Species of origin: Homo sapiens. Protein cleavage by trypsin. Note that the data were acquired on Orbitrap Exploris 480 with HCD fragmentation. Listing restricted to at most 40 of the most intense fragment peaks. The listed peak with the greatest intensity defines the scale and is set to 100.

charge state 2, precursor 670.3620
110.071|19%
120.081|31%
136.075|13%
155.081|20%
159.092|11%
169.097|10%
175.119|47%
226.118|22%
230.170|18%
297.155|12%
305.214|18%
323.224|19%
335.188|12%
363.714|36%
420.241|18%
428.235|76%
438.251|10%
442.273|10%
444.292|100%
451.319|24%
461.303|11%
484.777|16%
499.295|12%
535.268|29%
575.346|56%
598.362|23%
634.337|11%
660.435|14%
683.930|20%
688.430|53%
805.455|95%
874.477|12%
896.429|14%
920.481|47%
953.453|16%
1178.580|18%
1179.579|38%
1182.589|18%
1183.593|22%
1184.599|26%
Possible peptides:
  (+304.21)-DN(+0.98)VFDGLVR, probability 99%
Modified residues: a TMTpro tag on the N-terminus and deamidation on N2 | Chemical formula: C53[13C]7H95N13[15N]2O19 | Theoretical neutral mass: 1338.7104 Da | Mass error: -0.7 ppm | Bond coverage: 6 of 8 | Source protein: Apolipoprotein B-100 (APOB, P04114) | Species: Homo sapiens
Assigned peaks:
mz,ion
120.081,imm F
175.119,y1
305.214,tag ion
420.241,b1
444.292,y4
535.268,b2
634.337,b3
805.455,y7
896.429,b5
920.481,y8
953.453,b6